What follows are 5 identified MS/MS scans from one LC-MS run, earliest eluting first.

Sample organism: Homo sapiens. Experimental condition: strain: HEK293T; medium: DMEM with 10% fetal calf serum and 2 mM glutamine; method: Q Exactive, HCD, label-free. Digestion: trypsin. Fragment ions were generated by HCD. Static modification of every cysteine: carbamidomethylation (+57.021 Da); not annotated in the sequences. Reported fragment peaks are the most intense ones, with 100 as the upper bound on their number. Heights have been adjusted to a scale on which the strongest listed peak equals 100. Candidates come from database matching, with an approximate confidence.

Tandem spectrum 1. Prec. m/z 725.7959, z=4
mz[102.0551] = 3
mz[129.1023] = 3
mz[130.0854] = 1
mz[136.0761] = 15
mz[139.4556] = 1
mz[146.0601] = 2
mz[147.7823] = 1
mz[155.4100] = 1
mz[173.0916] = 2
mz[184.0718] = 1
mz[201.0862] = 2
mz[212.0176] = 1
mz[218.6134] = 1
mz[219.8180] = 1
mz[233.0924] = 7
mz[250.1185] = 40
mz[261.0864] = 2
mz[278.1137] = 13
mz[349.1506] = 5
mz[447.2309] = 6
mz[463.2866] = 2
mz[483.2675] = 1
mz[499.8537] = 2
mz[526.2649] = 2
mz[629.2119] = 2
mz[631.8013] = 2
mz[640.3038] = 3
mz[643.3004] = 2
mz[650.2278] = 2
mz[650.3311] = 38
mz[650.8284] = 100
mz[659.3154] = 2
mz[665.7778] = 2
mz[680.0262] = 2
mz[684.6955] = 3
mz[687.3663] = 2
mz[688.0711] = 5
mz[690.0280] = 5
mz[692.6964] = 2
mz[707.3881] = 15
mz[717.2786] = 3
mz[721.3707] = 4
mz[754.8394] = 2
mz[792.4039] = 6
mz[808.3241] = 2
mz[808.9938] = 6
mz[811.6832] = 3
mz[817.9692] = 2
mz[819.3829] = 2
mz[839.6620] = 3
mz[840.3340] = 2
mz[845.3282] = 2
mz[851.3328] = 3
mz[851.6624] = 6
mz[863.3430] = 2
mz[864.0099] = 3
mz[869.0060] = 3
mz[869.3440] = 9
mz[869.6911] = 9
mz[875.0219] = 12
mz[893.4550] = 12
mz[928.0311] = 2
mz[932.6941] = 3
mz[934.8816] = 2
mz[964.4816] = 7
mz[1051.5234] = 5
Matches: {"NYAESDHSEDEDNDNNSATAEESTKK": "high, 90%"}
Cleavages seen: 11 of 25
Observed mass: 2899.154 Da
Ion assignments:
- 463.2866: y4
- 721.3707: y6
- 792.4039: y7
- 893.4550: y8
- 447.2309: y8 2+
- 964.4816: y9
- 1051.5234: y10
- 526.2649: y10 2+
- 640.3038: y12 2+
- 754.8394: y14 2+
- 808.3241: y22 3+
- 851.3328: y23 3+
- 875.0219: y24 3+
- 278.1137: b2
- 349.1506: b3
- 129.1023: y1-H2O
- 130.0854: y1-NH3
- 631.8013: y12-NH3 2+
- 261.0864: b2-NH3
- 250.1185: a2
- 102.0551: imm(E)
- 136.0761: imm(Y)
- 851.6624: y23 3+ isotope

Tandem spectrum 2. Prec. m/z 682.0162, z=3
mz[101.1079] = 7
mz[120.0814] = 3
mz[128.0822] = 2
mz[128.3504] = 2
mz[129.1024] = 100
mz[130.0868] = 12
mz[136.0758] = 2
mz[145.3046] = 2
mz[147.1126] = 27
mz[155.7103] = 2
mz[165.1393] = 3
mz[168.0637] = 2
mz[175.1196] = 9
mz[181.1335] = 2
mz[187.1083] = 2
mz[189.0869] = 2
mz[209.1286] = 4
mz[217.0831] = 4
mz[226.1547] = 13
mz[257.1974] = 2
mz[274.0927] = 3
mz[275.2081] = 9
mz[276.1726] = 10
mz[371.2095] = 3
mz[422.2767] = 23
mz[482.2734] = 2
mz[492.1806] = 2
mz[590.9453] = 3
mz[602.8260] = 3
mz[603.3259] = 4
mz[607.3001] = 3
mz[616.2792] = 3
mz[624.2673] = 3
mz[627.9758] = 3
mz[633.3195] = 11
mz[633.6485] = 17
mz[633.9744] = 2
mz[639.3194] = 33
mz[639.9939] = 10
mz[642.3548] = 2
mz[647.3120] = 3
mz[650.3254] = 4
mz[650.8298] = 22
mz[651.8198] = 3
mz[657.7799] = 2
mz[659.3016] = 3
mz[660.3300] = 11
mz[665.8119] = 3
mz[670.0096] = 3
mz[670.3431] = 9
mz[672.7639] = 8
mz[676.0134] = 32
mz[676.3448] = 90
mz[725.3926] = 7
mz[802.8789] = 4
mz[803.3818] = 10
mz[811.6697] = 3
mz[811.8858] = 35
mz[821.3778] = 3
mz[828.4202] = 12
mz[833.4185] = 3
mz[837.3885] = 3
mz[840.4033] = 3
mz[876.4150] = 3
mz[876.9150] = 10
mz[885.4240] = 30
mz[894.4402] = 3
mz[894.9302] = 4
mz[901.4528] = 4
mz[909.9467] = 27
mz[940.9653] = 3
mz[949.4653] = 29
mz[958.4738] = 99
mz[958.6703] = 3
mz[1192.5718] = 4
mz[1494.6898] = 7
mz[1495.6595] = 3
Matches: {"KPYSSRLEKDDSTDFKK": "very high, 99%"}
Cleavages seen: 8 of 16
Observed mass: 2043.027 Da
Ion assignments:
- 147.1126: y1
- 275.2081: y2
- 422.2767: y3
- 725.3926: y6
- 840.4033: y7
- 828.4202: y14 2+
- 909.9467: y15 2+
- 958.4738: y16 2+
- 639.3194: y16 3+
- 226.1547: b2
- 602.8260: b10 2+
- 660.3300: b11 2+
- 811.8858: b14 2+
- 885.4240: b15 2+
- 949.4653: b16 2+
- 129.1024: y1-H2O
- 130.0868: y1-NH3
- 257.1974: y2-H2O
- 209.1286: b2-NH3
- 371.2095: b3-H2O
- 651.8198: b11-NH3 2+
- 802.8789: b14-H2O 2+
- 803.3818: b14-NH3 2+
- 876.4150: b15-H2O 2+
- 876.9150: b15-NH3 2+
- 940.9653: b16-NH3 2+
- 101.1079: a1
- 676.0134: prec-H2O 3+
- 676.3448: prec-NH3 3+
- 189.0869: internal ST
- 217.0831: internal TD
- 276.1726: internal FK
- 120.0814: imm(F)
- 136.0758: imm(Y)
- 603.3259: b10 2+ isotope

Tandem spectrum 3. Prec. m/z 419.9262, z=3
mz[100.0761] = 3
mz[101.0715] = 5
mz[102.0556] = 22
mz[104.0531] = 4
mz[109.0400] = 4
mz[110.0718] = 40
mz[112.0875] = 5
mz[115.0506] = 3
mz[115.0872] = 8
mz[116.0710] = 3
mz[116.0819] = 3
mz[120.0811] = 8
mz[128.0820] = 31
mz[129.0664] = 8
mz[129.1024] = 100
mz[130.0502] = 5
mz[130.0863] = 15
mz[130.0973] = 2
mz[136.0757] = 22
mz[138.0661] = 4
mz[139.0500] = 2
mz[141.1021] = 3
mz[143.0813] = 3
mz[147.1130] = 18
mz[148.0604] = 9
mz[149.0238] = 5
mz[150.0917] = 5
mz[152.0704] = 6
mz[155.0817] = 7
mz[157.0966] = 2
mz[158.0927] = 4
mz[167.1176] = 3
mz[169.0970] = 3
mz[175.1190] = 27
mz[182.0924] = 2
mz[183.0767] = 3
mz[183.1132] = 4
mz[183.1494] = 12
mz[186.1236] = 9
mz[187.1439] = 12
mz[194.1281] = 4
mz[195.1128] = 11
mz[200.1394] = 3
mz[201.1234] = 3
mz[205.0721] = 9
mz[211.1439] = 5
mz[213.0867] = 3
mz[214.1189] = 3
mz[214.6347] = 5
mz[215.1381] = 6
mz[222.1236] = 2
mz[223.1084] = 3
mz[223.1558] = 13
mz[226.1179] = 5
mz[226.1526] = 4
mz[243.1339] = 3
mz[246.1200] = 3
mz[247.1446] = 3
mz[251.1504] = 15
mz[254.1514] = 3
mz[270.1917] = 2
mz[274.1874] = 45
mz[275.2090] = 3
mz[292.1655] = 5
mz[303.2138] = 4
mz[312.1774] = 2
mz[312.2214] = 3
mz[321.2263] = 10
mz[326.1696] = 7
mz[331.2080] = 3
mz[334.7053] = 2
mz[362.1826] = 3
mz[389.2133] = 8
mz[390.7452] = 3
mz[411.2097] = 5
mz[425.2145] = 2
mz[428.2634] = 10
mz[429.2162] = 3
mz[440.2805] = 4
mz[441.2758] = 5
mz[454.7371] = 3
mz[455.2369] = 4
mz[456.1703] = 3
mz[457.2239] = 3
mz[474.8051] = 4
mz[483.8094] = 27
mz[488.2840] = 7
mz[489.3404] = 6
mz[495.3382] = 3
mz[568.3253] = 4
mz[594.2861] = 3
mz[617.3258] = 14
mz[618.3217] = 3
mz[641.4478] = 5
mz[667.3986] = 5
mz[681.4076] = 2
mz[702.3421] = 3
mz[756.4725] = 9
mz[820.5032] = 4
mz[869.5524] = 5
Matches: {"YKPLDLRPKK": "very high, 98%"}
Cleavages seen: 6 of 9
Observed mass: 1256.757 Da
Ion assignments:
- 147.1130: y1
- 275.2090: y2
- 641.4478: y5
- 321.2263: y5 2+
- 756.4725: y6
- 869.5524: y7
- 483.8094: y8 2+
- 292.1655: b2
- 389.2133: b3
- 195.1128: b3 2+
- 617.3258: b5
- 129.1024: y1-H2O
- 130.0863: y1-NH3
- 474.8051: y8-H2O 2+
- 112.0875: imm(R-NH3)
- 136.0757: imm(Y)

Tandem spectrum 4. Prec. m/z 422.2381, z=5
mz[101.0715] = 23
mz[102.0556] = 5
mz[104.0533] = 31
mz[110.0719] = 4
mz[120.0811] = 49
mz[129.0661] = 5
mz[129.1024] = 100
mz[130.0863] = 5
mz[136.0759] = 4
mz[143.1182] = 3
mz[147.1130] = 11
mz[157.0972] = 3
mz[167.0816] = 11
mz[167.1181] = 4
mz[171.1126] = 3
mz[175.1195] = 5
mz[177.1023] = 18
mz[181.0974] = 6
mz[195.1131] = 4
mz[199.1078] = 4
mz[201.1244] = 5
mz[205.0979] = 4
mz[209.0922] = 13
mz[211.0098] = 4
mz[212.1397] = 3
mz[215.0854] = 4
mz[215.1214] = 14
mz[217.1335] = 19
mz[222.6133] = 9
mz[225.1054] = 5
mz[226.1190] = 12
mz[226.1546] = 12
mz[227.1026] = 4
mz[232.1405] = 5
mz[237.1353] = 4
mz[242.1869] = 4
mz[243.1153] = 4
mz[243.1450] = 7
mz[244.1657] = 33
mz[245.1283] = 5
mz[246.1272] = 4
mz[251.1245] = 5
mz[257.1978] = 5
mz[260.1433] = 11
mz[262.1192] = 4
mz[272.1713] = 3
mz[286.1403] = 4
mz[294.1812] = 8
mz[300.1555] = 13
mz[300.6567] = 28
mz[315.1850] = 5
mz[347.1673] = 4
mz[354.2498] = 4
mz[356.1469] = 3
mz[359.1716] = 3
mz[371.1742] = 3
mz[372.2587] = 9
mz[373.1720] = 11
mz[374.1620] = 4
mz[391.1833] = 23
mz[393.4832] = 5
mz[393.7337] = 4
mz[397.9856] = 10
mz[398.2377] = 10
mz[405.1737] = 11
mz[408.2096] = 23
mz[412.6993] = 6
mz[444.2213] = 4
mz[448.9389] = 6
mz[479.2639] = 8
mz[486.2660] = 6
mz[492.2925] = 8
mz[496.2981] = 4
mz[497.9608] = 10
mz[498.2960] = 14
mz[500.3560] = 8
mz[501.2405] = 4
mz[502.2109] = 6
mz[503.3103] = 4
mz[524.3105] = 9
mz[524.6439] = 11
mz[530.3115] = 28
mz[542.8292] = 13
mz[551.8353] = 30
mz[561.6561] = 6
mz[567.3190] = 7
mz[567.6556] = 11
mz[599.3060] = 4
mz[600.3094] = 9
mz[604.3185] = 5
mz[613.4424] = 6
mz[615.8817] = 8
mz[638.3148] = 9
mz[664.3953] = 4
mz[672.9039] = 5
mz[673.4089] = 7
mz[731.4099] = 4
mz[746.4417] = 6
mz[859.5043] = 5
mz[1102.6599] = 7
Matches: {"KMMQPFNKPSGTFIKKPK": "very high, 99%"}
Cleavages seen: 13 of 17
Observed mass: 2106.154 Da
Ion assignments:
- 147.1130: y1
- 244.1657: y2
- 372.2587: y3
- 500.3560: y4
- 613.4424: y5
- 503.3103: y9 2+
- 1102.6599: y10
- 551.8353: y10 2+
- 615.8817: y11 2+
- 672.9039: y12 2+
- 448.9389: y12 3+
- 746.4417: y13 2+
- 497.9608: y13 3+
- 530.3115: y14 3+
- 260.1433: b2
- 391.1833: b3
- 129.1024: y1-H2O
- 130.0863: y1-NH3
- 226.1546: y2-H2O
- 354.2498: y3-H2O
- 542.8292: y10-H2O 2+
- 664.3953: y12-NH3 2+
- 243.1153: b2-NH3
- 373.1720: b3-H2O
- 502.2109: b4-NH3
- 359.1716: internal PFN
- 101.0715: imm(Q)
- 104.0533: imm(M)
- 120.0811: imm(F)
- 498.2960: y13 3+ isotope
- 673.4089: y12 2+ isotope

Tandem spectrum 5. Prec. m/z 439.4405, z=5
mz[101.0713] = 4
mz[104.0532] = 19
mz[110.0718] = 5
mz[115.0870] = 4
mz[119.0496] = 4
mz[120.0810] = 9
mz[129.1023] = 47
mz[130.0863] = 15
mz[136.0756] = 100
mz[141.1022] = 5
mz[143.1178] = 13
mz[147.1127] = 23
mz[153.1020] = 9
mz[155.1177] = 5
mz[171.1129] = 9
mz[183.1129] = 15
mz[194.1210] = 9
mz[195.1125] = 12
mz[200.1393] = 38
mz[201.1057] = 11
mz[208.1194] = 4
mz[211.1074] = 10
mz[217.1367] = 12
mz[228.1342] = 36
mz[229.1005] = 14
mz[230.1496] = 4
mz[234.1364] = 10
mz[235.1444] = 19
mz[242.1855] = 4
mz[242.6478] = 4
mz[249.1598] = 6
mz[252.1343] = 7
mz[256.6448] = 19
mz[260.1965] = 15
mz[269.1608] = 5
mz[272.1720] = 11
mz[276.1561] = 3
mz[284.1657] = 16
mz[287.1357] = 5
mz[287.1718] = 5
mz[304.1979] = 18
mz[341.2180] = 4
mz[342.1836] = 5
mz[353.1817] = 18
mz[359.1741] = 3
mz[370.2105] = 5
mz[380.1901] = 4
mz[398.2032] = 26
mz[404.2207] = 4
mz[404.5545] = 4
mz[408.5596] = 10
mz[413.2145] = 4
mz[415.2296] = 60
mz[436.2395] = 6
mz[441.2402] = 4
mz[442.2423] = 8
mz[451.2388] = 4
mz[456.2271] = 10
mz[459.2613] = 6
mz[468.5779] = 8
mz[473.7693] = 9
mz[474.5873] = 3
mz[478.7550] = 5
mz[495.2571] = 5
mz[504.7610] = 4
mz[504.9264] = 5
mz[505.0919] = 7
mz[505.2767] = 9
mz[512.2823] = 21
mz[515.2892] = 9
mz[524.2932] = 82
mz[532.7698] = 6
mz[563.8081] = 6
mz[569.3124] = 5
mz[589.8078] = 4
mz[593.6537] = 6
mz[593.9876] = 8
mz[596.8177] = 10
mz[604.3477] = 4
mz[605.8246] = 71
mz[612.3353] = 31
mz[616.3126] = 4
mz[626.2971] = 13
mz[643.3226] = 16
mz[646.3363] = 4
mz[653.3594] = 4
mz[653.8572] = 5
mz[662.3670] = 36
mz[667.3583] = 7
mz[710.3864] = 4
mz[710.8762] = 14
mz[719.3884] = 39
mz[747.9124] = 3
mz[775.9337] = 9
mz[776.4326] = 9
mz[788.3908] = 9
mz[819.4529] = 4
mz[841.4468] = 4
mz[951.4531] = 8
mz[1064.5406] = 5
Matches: {"KTGQPMINLYTDRETGKLK": "very high, 99%"}
Cleavages seen: 12 of 18
Observed mass: 2192.166 Da
Ion assignments:
- 147.1127: y1
- 260.1965: y2
- 473.7693: y8 2+
- 524.2932: y9 2+
- 605.8246: y10 2+
- 404.2207: y10 3+
- 662.3670: y11 2+
- 719.3884: y12 2+
- 775.9337: y13 2+
- 841.4468: y14 2+
- 593.6537: y15 3+
- 230.1496: b2
- 287.1718: b3
- 415.2296: b4
- 208.1194: b4 2+
- 512.2823: b5
- 256.6448: b5 2+
- 643.3226: b6
- 129.1023: y1-H2O
- 130.0863: y1-NH3
- 242.1855: y2-H2O
- 515.2892: y9-H2O 2+
- 596.8177: y10-H2O 2+
- 653.3594: y11-H2O 2+
- 653.8572: y11-NH3 2+
- 710.3864: y12-H2O 2+
- 710.8762: y12-NH3 2+
- 269.1608: b3-H2O
- 398.2032: b4-NH3
- 495.2571: b5-NH3
- 626.2971: b6-NH3
- 200.1393: internal IN-CO
- 201.1057: internal PM-CO
- 228.1342: internal IN
- 229.1005: internal PM
- 287.1357: internal TGQ
- 341.2180: internal INL
- 342.1836: internal PMI
- 359.1741: internal MIN
- 456.2271: internal PMIN
- 569.3124: internal PMINL
- 101.0713: imm(Q)
- 104.0532: imm(M)
- 136.0756: imm(Y)
- 404.5545: y10 3+ isotope
- 593.9876: y15 3+ isotope
- 776.4326: y13 2+ isotope